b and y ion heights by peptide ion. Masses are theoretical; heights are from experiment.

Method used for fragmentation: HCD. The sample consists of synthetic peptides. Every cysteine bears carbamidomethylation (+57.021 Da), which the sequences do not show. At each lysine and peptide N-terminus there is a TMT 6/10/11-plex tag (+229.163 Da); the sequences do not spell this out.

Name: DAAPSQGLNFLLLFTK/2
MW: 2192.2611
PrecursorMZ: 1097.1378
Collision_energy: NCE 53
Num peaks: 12
345.197 100 b1
376.276 7 y1
416.234 51 b2
477.323 5 y2
487.271 42 b3
584.324 3 b4
624.392 2 y3
671.356 5 b5
799.415 4 b6
856.436 7 b7
969.520 1 b8
1083.563 1 b9

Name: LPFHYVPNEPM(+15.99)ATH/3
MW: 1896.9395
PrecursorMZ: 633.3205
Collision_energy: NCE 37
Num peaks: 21
156.077 21 y1
257.124 6 y2
328.162 4 y3
343.254 18 b1
362.721 84 b4^2+
440.307 6 b2
444.252 19 b5^2+
456.698 3 y8^2+
475.197 1 y4
493.787 5 b6^2+
572.250 14 y5
587.375 100 b3
599.335 1 b8^2+
663.856 2 b9^2+
701.292 1 y6
724.434 23 b4
815.335 2 y7
887.498 8 b5
912.388 9 y8
986.566 6 b6
1011.456 1 y9

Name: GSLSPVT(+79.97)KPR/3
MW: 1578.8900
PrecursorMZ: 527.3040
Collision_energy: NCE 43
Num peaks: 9
175.119 81 y1
272.172 36 y2
287.192 11 b1
315.218 7 y3^2+
374.224 45 b2
487.308 57 b3
574.340 100 b4
629.430 3 y3
770.461 8 b6

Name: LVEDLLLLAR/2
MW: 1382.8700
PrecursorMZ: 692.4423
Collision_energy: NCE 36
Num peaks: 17
175.119 81 y1
246.156 9 y2
343.254 69 b1
359.240 11 y3
442.323 26 b2
472.324 7 y4
571.365 18 b3
585.408 4 y5
686.392 96 b4
698.492 100 y6
799.476 58 b5
813.519 21 y7
912.560 74 b6
942.562 23 y8
1025.644 38 b7
1041.630 42 y9
1138.729 10 b8

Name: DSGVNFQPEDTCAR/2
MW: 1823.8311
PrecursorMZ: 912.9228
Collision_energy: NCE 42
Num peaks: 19
175.119 66 y1
246.156 15 y2
345.197 56 b1
406.187 11 y3
432.229 24 b2
489.251 61 b3
507.234 100 y4
588.319 35 b4
622.261 20 y5
702.362 56 b5
751.304 2 y6
848.357 20 y7
849.430 16 b6
976.415 2 y8
977.489 13 b7
1237.527 4 y10
1336.595 2 y11
1393.616 1 y12
1480.649 5 y13

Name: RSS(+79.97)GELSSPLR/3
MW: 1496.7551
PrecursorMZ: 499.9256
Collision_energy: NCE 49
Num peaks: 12
175.119 100 y1
193.132 7 y3^2+
193.639 29 b1^2+
237.155 8 b2^2+
288.203 8 y2
385.256 21 y3
386.271 8 b1
413.687 14 b5^2+
472.288 17 y4
559.320 37 y5
672.404 10 y6
858.468 2 y8

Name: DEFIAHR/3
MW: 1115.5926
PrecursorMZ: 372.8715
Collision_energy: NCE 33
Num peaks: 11
156.593 2 y2^2+
175.119 5 y1
248.653 8 y4^2+
312.178 21 y2
322.187 2 y5^2+
345.197 49 b1
383.215 16 y3
474.240 100 b2
496.299 46 y4
621.308 21 b3
643.367 3 y5

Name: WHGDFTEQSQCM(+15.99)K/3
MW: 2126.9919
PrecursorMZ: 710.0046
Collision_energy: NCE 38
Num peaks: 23
262.159 2 y2^2+
277.158 9 b2^2+
305.669 7 b3^2+
342.175 12 y3^2+
363.182 100 b4^2+
376.276 56 y1
416.250 22 b1
436.716 29 b5^2+
487.240 16 b6^2+
523.311 24 y2
551.761 18 b7^2+
553.308 24 b2
610.330 8 b3
615.791 11 b8^2+
659.307 6 b9^2+
683.342 29 y3
725.357 50 b4
811.400 7 y4
872.425 19 b5
898.432 8 y5
973.473 6 b6
1102.516 11 b7
1230.574 5 b8

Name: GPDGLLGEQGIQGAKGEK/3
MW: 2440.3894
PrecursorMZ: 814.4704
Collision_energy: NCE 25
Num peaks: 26
287.192 10 b1
376.276 19 y1
460.302 6 y4^2+
495.821 3 y5^2+
499.271 100 b3
505.318 2 y2
524.332 15 y6^2+
556.293 3 b4
562.340 14 y3
588.361 13 y7^2+
644.903 2 y8^2+
669.377 8 b5
673.414 9 y9^2+
737.443 15 y10^2+
782.461 10 b6
801.964 2 y11^2+
830.475 10 y12^2+
839.482 2 b7
919.598 3 y4
968.525 7 b8
972.070 63 y15^2+
1047.656 7 y6
1078.110 6 y17^2+
1175.715 5 y7
1266.689 3 b11
1394.748 2 b12

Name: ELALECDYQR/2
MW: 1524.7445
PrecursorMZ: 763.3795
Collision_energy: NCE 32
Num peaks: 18
175.119 42 y1
303.178 7 y2
359.213 51 b1
466.241 100 y3
472.297 34 b2
543.334 44 b3
581.268 5 y4
656.418 35 b4
741.298 21 y5
785.461 38 b5
870.341 15 y6
945.491 9 b6
983.425 18 y7
1054.462 32 y8
1060.518 83 b7
1167.546 37 y9
1223.582 12 b8
1351.640 12 b9

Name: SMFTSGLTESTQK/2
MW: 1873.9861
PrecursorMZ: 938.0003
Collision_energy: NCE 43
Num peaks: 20
317.202 100 b1
376.276 43 y1
448.243 71 b2
504.334 19 y2
595.311 39 b3
605.382 12 y3
692.414 15 y4
696.359 19 b4
783.391 14 b5
821.457 6 y5
840.412 24 b6
922.504 6 y6
953.496 9 b7
1035.588 1 y7
1054.544 3 b8
1092.610 2 y8
1179.642 3 y9
1183.587 3 b9
1270.619 1 b10
1280.690 1 y10

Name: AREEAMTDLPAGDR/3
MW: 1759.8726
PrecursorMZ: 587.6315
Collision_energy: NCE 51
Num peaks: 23
175.119 100 y1
229.158 12 b2^2+
258.132 2 y5^2+
290.146 4 y2
293.679 6 b3^2+
301.207 10 b1
347.167 7 y3
358.200 17 b4^2+
393.719 10 b5^2+
418.204 23 y4
457.308 3 b2
459.239 6 b6^2+
509.763 3 b7^2+
515.257 33 y5
567.277 28 b8^2+
586.351 1 b3
628.341 20 y6
715.394 10 b4
743.368 2 y7
786.431 7 b5
917.471 2 b6
975.456 4 y9
1133.546 7 b8